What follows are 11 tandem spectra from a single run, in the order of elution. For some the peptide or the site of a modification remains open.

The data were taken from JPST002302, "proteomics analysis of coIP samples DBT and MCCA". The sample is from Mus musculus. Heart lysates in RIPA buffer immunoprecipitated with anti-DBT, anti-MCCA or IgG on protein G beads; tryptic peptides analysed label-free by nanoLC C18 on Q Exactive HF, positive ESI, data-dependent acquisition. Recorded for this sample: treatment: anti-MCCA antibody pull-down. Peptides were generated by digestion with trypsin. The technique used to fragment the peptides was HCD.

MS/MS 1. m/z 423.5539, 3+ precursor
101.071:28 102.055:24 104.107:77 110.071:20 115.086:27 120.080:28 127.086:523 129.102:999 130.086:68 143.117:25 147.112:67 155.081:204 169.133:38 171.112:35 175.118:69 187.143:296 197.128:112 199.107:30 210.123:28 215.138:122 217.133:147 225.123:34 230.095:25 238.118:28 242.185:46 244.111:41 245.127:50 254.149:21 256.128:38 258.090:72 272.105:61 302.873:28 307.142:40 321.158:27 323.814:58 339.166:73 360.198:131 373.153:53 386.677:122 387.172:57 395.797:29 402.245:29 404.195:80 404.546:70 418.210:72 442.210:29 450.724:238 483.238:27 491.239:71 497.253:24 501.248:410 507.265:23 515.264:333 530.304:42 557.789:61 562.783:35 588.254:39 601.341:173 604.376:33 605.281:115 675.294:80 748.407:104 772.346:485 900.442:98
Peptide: GPTIKPC(pam)PPC(cam)K
Assignment confidence: fairly high
Lower-ranked matches: none found
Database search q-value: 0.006
Interpreted peaks:
101.071 28 ?
102.055 24 ?
104.107 77 ?
110.071 20 ?
115.086 27 ?
120.080 28 ?
127.086 523 a2+
129.102 999 y1-H2O+
130.086 68 y1-NH3+
143.117 25 ?
147.112 67 y1+
155.081 204 b2+
169.133 38 ?
171.112 35 ?
175.118 69 ?
187.143 296 ?
197.128 112 ?
199.107 30 ?
210.123 28 ?
215.138 122 ?
217.133 147 ?
225.123 34 ?
230.095 25 ?
238.118 28 b3-H2O+
242.185 46 ?
244.111 41 ?
245.127 50 ?
254.149 21 ?
256.128 38 b3+
258.090 72 ?
272.105 61 ?
302.873 28 ?
307.142 40 y2+
321.158 27 ?
323.814 58 ?
339.166 73 ?
360.198 131 ?
373.153 53 ?
386.677 122 y6++
387.172 57 y3-NH3+
395.797 29 ?
402.245 29 ?
404.195 80 y3+
404.546 70 y10+++
418.210 72 ?
442.210 29 y7-NH3++
450.724 238 y7++
483.238 27 y4-H2O+
491.239 71 ?
497.253 24 internal KPC(pam)P
501.248 410 y4+
507.265 23 y8++
515.264 333 ?
530.304 42 ?
557.789 61 y9++
562.783 35 ?
588.254 39 ?
601.341 173 ?
604.376 33 ?
605.281 115 ?
675.294 80 y5+
748.407 104 ?
772.346 485 y6+
900.442 98 y7+

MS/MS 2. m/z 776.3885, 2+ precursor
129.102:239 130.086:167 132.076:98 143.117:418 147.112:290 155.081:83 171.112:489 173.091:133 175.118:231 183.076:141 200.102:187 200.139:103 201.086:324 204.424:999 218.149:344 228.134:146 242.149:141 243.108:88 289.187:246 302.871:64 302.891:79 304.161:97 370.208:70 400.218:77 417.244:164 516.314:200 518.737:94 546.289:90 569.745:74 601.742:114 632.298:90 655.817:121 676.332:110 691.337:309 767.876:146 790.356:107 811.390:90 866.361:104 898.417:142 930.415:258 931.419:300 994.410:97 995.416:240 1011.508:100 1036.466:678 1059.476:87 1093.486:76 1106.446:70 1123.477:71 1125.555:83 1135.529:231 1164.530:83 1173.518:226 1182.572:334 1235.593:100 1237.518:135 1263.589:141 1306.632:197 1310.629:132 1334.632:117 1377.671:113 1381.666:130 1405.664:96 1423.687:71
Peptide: AVAQGNLSSADVQAAK + a sodium ion in place of a proton (+21.982 Da) (site open)
Assignment confidence: fairly high
Lower-ranked matches: none found
Interpreted peaks:
129.102 239 y1-H2O+
130.086 167 y1-NH3+
132.076 98 ?
143.117 418 a2+
147.112 290 y1+
155.081 83 ?
171.112 489 b2+
173.091 133 ?
175.118 231 ?
183.076 141 ?
200.102 187 internal AQ
200.139 103 y2-H2O+
201.086 324 ?
204.424 999 ?
218.149 344 y2+
228.134 146 internal NL
242.149 141 b3+
243.108 88 ?
289.187 246 y3+
302.871 64 ?
302.891 79 ?
304.161 97 ?
370.208 70 b4+
400.218 77 y4-NH3+
417.244 164 y4+
516.314 200 y5+
518.737 94 ?
546.289 90 ?
569.745 74 ?
601.742 114 ?
632.298 90 ?
655.817 121 y13++
676.332 110 ?
691.337 309 y14++
767.876 146 precursor-NH3++
790.356 107 ?
811.390 90 y8+
866.361 104 ?
898.417 142 y9+
930.415 258 ?
931.419 300 ?
994.410 97 ?
995.416 240 ?
1011.508 100 y10+
1036.466 678 b11+
1059.476 87 ?
1093.486 76 ?
1106.446 70 ?
1123.477 71 ?
1125.555 83 y11+
1135.529 231 b12+
1164.530 83 ?
1173.518 226 ?
1182.572 334 y12+
1235.593 100 a13+
1237.518 135 ?
1263.589 141 b13+
1306.632 197 a14+
1310.629 132 y13+
1334.632 117 b14+
1377.671 113 a15+
1381.666 130 y14+
1405.664 96 b15+
1423.687 71 ?

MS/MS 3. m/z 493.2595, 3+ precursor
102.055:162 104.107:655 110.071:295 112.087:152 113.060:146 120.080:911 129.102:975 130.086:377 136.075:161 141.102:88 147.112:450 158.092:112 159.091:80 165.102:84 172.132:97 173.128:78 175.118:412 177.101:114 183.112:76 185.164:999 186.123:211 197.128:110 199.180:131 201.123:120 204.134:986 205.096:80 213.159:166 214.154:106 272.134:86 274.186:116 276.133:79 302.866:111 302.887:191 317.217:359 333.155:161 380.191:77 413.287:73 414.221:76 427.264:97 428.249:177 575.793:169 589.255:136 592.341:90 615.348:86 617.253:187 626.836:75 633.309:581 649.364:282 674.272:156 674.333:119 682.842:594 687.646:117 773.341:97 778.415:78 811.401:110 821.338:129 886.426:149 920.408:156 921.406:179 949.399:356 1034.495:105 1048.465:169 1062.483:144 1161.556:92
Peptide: LVDRDTEGFQIGK
Assignment confidence: high
Lower-ranked matches: none found
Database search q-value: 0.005
Interpreted peaks:
102.055 162 E immonium
104.107 655 ?
110.071 295 ?
112.087 152 R-NH3 immonium
113.060 146 ?
120.080 911 F immonium
129.102 975 y1-H2O+
130.086 377 y1-NH3+
136.075 161 ?
141.102 88 ?
147.112 450 y1+
158.092 112 ?
159.091 80 ?
165.102 84 ?
172.132 97 ?
173.128 78 ?
175.118 412 ?
177.101 114 internal GF-CO
183.112 76 ?
185.164 999 a2+
186.123 211 y2-H2O+
197.128 110 ?
199.180 131 ?
201.123 120 ?
204.134 986 y2+
205.096 80 internal GF
213.159 166 b2+
214.154 106 ?
272.134 86 internal DR
274.186 116 ?
276.133 79 internal FQ
302.866 111 ?
302.887 191 ?
317.217 359 y3+
333.155 161 internal GFQ
380.191 77 ?
413.287 73 ?
414.221 76 ?
427.264 97 y4-H2O+
428.249 177 y4-NH3+
575.793 169 y10++
589.255 136 ?
592.341 90 y5+
615.348 86 ?
617.253 187 ?
626.836 75 ?
633.309 581 y11++
649.364 282 y6+
674.272 156 ?
674.333 119 y12-NH3++
682.842 594 y12++
687.646 117 ?
773.341 97 ?
778.415 78 y7+
811.401 110 ?
821.338 129 ?
886.426 149 b8+
920.408 156 ?
921.406 179 ?
949.399 356 ?
1034.495 105 ?
1048.465 169 ?
1062.483 144 ?
1161.556 92 b10+

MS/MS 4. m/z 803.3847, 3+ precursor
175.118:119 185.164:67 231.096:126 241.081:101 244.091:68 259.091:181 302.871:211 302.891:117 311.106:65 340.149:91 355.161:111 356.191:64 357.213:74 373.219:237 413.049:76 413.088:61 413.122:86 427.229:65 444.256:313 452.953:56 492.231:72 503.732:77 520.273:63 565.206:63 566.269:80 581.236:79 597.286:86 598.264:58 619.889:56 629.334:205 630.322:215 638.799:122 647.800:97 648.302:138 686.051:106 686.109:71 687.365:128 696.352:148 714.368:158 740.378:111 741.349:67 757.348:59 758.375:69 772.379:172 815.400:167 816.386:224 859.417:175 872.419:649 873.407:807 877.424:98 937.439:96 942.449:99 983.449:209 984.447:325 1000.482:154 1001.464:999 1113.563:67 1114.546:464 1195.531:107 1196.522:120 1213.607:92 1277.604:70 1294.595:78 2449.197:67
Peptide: EEVKEVYM(ox)GNVIQ(deam)GGEGQAPTR
Assignment confidence: fairly high
Lower-ranked matches: none found
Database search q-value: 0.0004
Interpreted peaks:
175.118 119 y1+
185.164 67 ?
231.096 126 a2+
241.081 101 b2-H2O+
244.091 68 internal Q(deam)GG
259.091 181 b2+
302.871 211 ?
302.891 117 ?
311.106 65 internal YM(ox)
340.149 91 b3-H2O+
355.161 111 ?
356.191 64 y3-NH3+
357.213 74 internal EVK
373.219 237 y3+
413.049 76 ?
413.088 61 ?
413.122 86 ?
427.229 65 y4-NH3+
444.256 313 y4+
452.953 56 ?
492.231 72 y10-H2O++
503.732 77 b8-H2O++
520.273 63 internal KEVY
565.206 63 ?
566.269 80 ?
581.236 79 ?
597.286 86 b5-H2O+
598.264 58 b10++
619.889 56 ?
629.334 205 y6+
630.322 215 ?
638.799 122 b11-H2O++
647.800 97 b11++
648.302 138 b11++ isotope
686.051 106 ?
686.109 71 ?
687.365 128 ?
696.352 148 b6-H2O+
714.368 158 b6+
740.378 111 ?
741.349 67 y7-NH3+
757.348 59 y15-H2O++
758.375 69 y7+
772.379 172 ?
815.400 167 y8+
816.386 224 ?
859.417 175 b7-H2O+
872.419 649 y9+
873.407 807 ?
877.424 98 b7+
937.439 96 ?
942.449 99 ?
983.449 209 y10-H2O+
984.447 325 y10-NH3+
1000.482 154 ?
1001.464 999 y10+
1113.563 67 ?
1114.546 464 y11+
1195.531 107 b10+
1196.522 120 ?
1213.607 92 y12+
1277.604 70 ?
1294.595 78 b11+
2449.197 67 ?

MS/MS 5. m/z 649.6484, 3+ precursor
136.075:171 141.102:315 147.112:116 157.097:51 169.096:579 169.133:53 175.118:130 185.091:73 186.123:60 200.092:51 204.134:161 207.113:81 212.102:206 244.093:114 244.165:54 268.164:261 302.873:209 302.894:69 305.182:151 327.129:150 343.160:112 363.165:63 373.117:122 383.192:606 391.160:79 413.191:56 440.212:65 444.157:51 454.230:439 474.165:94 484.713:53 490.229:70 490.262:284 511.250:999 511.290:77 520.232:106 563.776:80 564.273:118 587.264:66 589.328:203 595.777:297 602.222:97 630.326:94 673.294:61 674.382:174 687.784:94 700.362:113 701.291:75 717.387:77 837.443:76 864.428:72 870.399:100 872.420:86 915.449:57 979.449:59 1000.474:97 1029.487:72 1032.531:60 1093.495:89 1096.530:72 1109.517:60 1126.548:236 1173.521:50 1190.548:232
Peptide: (+26)-AAVDAGFVPNDM(ox)QVGQTGK
Assignment confidence: fairly high
Lower-ranked matches: none found
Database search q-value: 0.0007
Interpreted peaks:
136.075 171 ?
141.102 315 a2+
147.112 116 y1+
157.097 51 internal VG
169.096 579 b2+
169.133 53 ?
175.118 130 ?
185.091 73 ?
186.123 60 y2-H2O+
200.092 51 ?
204.134 161 y2+
207.113 81 ?
212.102 206 internal PN
244.093 114 internal DAG
244.165 54 ?
268.164 261 b3+
302.873 209 ?
302.894 69 ?
305.182 151 y3+
327.129 150 internal PND
343.160 112 internal VDAG
363.165 63 ?
373.117 122 ?
383.192 606 b4+
391.160 79 internal DAGF
413.191 56 ?
440.212 65 ?
444.157 51 ?
454.230 439 b5+
474.165 94 internal PNDM(ox)
484.713 53 ?
490.229 70 y9++
490.262 284 y5+
511.250 999 b6+
511.290 77 ?
520.232 106 ?
563.776 80 y11-CH4SO++
564.273 118 ?
587.264 66 y11-NH3++
589.328 203 y6+
595.777 297 y11++
602.222 97 internal PNDM(ox)Q
630.326 94 ?
673.294 61 ?
674.382 174 ?
687.784 94 ?
700.362 113 y7-NH3+
701.291 75 internal PNDM(ox)QV
717.387 77 y7+
837.443 76 ?
864.428 72 y8+
870.399 100 ?
872.420 86 ?
915.449 57 y9-CH4SO+
979.449 59 y9+
1000.474 97 ?
1029.487 72 y10-CH4SO+
1032.531 60 ?
1093.495 89 y10+
1096.530 72 ?
1109.517 60 ?
1126.548 236 y11-CH4SO+
1173.521 50 y11-NH3+
1190.548 232 y11+

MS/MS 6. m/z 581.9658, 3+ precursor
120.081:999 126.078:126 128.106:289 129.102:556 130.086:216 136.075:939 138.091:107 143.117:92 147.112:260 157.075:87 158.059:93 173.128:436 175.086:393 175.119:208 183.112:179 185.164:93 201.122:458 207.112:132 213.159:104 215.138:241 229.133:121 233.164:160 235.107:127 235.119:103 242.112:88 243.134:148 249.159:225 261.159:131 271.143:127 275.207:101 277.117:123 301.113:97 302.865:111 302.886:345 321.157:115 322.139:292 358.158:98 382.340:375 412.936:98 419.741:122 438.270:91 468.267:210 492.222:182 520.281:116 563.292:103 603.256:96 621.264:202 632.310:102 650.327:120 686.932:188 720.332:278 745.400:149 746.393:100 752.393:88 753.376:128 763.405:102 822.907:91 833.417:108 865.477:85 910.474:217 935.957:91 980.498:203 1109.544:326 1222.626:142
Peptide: VTSAYLQ(deam)DIENAYKK
Assignment confidence: high
Lower-ranked matches: none found
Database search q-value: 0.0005
Interpreted peaks:
120.081 999 ?
126.078 126 ?
128.106 289 ?
129.102 556 y1-H2O+
130.086 216 y1-NH3+
136.075 939 Y immonium
138.091 107 ?
143.117 92 ?
147.112 260 y1+
157.075 87 ?
158.059 93 ?
173.128 436 a2+
175.086 393 ?
175.119 208 ?
183.112 179 b2-H2O+
185.164 93 ?
201.122 458 b2+
207.112 132 ?
213.159 104 ?
215.138 241 ?
229.133 121 ?
233.164 160 ?
235.107 127 ?
235.119 103 ?
242.112 88 ?
243.134 148 ?
249.159 225 ?
261.159 131 ?
271.143 127 ?
275.207 101 y2+
277.117 123 ?
301.113 97 ?
302.865 111 ?
302.886 345 ?
321.157 115 ?
322.139 292 internal SAY
358.158 98 internal LQ(deam)D
382.340 375 ?
412.936 98 ?
419.741 122 ?
438.270 91 y3+
468.267 210 ?
492.222 182 ?
520.281 116 ?
563.292 103 ?
603.256 96 ?
621.264 202 ?
632.310 102 ?
650.327 120 ?
686.932 188 ?
720.332 278 ?
745.400 149 ?
746.393 100 ?
752.393 88 y6+
753.376 128 ?
763.405 102 ?
822.907 91 y14++
833.417 108 ?
865.477 85 y7+
910.474 217 ?
935.957 91 ?
980.498 203 y8+
1109.544 326 y9+
1222.626 142 y10+

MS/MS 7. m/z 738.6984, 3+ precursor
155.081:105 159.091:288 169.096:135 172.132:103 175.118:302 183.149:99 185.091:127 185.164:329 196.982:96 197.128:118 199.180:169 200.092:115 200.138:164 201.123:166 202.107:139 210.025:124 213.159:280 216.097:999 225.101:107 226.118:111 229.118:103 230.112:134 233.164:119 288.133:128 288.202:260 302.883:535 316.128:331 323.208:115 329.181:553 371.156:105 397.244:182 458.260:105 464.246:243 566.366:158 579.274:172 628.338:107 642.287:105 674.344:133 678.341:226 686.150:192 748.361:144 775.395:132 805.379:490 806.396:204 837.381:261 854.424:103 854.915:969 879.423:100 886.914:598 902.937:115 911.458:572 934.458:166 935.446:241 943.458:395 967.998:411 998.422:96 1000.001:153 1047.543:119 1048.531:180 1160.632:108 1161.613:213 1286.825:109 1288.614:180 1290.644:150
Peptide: unknown

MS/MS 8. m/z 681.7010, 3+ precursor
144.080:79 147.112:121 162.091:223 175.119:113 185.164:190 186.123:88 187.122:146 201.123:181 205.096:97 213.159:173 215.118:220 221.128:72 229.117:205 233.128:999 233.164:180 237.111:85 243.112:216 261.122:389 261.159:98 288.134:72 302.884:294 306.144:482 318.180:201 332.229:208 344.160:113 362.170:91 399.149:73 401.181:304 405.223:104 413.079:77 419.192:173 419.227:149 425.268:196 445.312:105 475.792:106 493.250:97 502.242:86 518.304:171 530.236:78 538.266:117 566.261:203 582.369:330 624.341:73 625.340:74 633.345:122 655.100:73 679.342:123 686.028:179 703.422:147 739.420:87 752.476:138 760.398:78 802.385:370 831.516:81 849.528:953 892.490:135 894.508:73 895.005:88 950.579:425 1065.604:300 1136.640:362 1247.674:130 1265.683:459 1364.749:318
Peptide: (ac)-AFTGFIVEADTPGIHIGKK
Assignment confidence: fairly high
Lower-ranked matches: none found
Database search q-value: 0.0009
Interpreted peaks:
144.080 79 ?
147.112 121 y1+
162.091 223 ?
175.119 113 ?
185.164 190 internal IV-CO
186.123 88 internal GK
187.122 146 ?
201.123 181 internal VE-CO
205.096 97 internal GF
213.159 173 internal IV
215.118 220 ?
221.128 72 ?
229.117 205 internal VE
233.128 999 a2+
233.164 180 internal FI-CO
237.111 85 ?
243.112 216 b2-H2O+
261.122 389 b2+
261.159 98 internal FI
288.134 72 internal FTG-H2O
302.884 294 ?
306.144 482 internal FTG
318.180 201 internal GFI
332.229 208 y3+
344.160 113 b3-H2O+
362.170 91 b3+
399.149 73 ?
401.181 304 b4-H2O+
405.223 104 internal PGIH
413.079 77 ?
419.192 173 b4+
419.227 149 internal TGFI
425.268 196 y8++
445.312 105 y4+
475.792 106 y9++
493.250 97 ?
502.242 86 ?
518.304 171 internal PGIHI
530.236 78 ?
538.266 117 a5+
566.261 203 b5+
582.369 330 y5+
624.341 73 y12-H2O++
625.340 74 ?
633.345 122 y12++
655.100 73 ?
679.342 123 b6+
686.028 179 ?
703.422 147 ?
739.420 87 y14++
752.476 138 y7+
760.398 78 b7-H2O+
802.385 370 ?
831.516 81 ?
849.528 953 y8+
892.490 135 ?
894.508 73 ?
895.005 88 ?
950.579 425 y9+
1065.604 300 y10+
1136.640 362 y11+
1247.674 130 y12-H2O+
1265.683 459 y12+
1364.749 318 y13+

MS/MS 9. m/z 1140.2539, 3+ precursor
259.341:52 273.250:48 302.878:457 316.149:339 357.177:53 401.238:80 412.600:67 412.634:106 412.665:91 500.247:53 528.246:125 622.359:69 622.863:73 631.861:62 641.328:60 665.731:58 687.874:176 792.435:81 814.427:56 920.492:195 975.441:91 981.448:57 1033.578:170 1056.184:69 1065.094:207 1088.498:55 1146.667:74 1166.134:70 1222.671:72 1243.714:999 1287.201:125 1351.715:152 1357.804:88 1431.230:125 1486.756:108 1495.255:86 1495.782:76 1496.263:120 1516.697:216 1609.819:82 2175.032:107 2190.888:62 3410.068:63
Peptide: SLDIQC(cam)EQLSDARW(ox)TELLPLIQQYEVVR
Assignment confidence: very low
Lower-ranked matches: none found
Interpreted peaks:
259.341 52 ?
273.250 48 ?
302.878 457 ?
316.149 339 b3+
357.177 53 internal DIQ
401.238 80 ?
412.600 67 ?
412.634 106 ?
412.665 91 ?
500.247 53 ?
528.246 125 ?
622.359 69 ?
622.863 73 y10++
631.861 62 ?
641.328 60 ?
665.731 58 ?
687.874 176 ?
792.435 81 ?
814.427 56 ?
920.492 195 ?
975.441 91 ?
981.448 57 ?
1033.578 170 ?
1056.184 69 ?
1065.094 207 ?
1088.498 55 ?
1146.667 74 ?
1166.134 70 ?
1222.671 72 ?
1243.714 999 ?
1287.201 125 y21++
1351.715 152 y22++
1357.804 88 y11+
1431.230 125 ?
1486.756 108 y24-H2O++
1495.255 86 ?
1495.782 76 y24++
1496.263 120 ?
1516.697 216 b13+
1609.819 82 y26++
2175.032 107 b18+
2190.888 62 ?
3410.068 63 ?

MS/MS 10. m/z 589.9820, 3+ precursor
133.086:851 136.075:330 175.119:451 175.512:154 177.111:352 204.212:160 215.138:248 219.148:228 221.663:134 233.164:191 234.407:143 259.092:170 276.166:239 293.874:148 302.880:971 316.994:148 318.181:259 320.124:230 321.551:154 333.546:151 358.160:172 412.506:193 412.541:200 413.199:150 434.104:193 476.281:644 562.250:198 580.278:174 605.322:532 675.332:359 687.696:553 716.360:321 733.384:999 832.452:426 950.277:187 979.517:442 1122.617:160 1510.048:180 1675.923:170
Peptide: IEDFGLLFVQESITR picked at isotope +1
Assignment confidence: high
Lower-ranked matches: none found
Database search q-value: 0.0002
Interpreted peaks:
133.086 851 ?
136.075 330 ?
175.119 451 y1+
175.512 154 ?
177.111 352 ?
204.212 160 ?
215.138 248 a2+
219.148 228 ?
221.663 134 ?
233.164 191 ?
234.407 143 ?
259.092 170 ?
276.166 239 y2+
293.874 148 ?
302.880 971 ?
316.994 148 ?
318.181 259 internal FGL
320.124 230 internal DFG
321.551 154 ?
333.546 151 ?
358.160 172 b3+
412.506 193 ?
412.541 200 ?
413.199 150 ?
434.104 193 ?
476.281 644 y4+
562.250 198 b5+
580.278 174 ?
605.322 532 y5+
675.332 359 b6+
687.696 553 ?
716.360 321 y6-NH3+
733.384 999 y6+
832.452 426 y7+
950.277 187 ?
979.517 442 y8+
1122.617 160 ?
1510.048 180 ?
1675.923 170 ?

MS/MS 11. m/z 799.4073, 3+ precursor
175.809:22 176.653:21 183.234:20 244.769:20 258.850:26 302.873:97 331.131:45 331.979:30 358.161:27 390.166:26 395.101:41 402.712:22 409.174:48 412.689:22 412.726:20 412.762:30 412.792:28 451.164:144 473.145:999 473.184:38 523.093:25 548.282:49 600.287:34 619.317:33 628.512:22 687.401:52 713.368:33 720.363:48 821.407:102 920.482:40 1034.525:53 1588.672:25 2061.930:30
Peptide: (ac)-SDIEILM(ox)EFLLNVTTAPEFR
Assignment confidence: very low
Lower-ranked matches: none found
Interpreted peaks:
175.809 22 ?
176.653 21 ?
183.234 20 ?
244.769 20 ?
258.850 26 ?
302.873 97 ?
331.131 45 ?
331.979 30 ?
358.161 27 b3+
390.166 26 ?
395.101 41 ?
402.712 22 ?
409.174 48 ?
412.689 22 ?
412.726 20 ?
412.762 30 ?
412.792 28 ?
451.164 144 ?
473.145 999 ?
473.184 38 ?
523.093 25 ?
548.282 49 y4+
600.287 34 b5+
619.317 33 y5+
628.512 22 ?
687.401 52 ?
713.368 33 b6+
720.363 48 y6+
821.407 102 y7+
920.482 40 y8+
1034.525 53 y9+
1588.672 25 ?
2061.930 30 ?